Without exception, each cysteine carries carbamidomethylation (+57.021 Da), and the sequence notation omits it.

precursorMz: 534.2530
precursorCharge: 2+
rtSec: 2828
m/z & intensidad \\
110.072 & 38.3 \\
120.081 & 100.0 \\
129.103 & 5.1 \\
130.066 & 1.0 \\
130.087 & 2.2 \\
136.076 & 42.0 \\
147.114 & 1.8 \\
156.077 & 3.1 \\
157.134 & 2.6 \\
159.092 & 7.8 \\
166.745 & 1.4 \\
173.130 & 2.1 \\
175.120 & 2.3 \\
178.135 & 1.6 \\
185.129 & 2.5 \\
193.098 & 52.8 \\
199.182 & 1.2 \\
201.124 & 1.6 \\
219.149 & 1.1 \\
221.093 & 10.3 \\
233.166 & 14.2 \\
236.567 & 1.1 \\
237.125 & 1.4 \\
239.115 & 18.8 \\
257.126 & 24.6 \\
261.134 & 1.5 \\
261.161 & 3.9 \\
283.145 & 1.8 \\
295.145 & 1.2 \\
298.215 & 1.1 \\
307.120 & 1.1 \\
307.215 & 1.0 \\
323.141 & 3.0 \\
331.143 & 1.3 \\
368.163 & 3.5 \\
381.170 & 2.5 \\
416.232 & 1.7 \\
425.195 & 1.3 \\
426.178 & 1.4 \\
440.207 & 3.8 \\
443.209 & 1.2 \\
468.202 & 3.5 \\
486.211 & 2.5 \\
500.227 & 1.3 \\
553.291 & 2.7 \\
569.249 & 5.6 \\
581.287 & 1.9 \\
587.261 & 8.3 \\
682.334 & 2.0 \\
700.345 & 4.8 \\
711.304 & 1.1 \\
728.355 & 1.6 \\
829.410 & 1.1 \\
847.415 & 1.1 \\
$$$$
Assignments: imm. F 120.081, a2 193.098, imm. Y 136.076, imm. H 110.072, y2 257.126, y2-H2O 239.115, internal-FL-CO 233.166, b2 221.093, y5 587.261, imm. W 159.092, y5-H2O 569.249, y6 700.345, internal-FL 261.161, internal-SGWH 468.202, b3 368.163, internal-GWH 381.170, internal-LS-CO 173.130, y6-H2O 682.334, internal-LS 201.124, y3-H2O 425.195, y4 500.227, internal-SGW 331.143, y3 443.209, y7 847.415, y7-H2O 829.410
Top hit: GYFLSGWHT, probability 99%
Formula: C52H66N12O13 | Precursor error: +3.9 ppm | Intensity explained: 86% | Species: Homo sapiens | Precursor neutral mass: 1066.491 Da

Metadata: This sample is of Homo sapiens origin. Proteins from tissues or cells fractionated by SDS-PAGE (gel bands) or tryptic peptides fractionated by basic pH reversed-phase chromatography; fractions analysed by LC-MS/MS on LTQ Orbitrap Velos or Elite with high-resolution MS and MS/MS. Sample conditions: clinical group: histologically normal; time: adult; material: B cells; extract: basic reversed-phase peptide fractionation; method: basic reversed-phase fractionation, LTQ Orbitrap Velos; fraction: 08. Fragmented by HCD.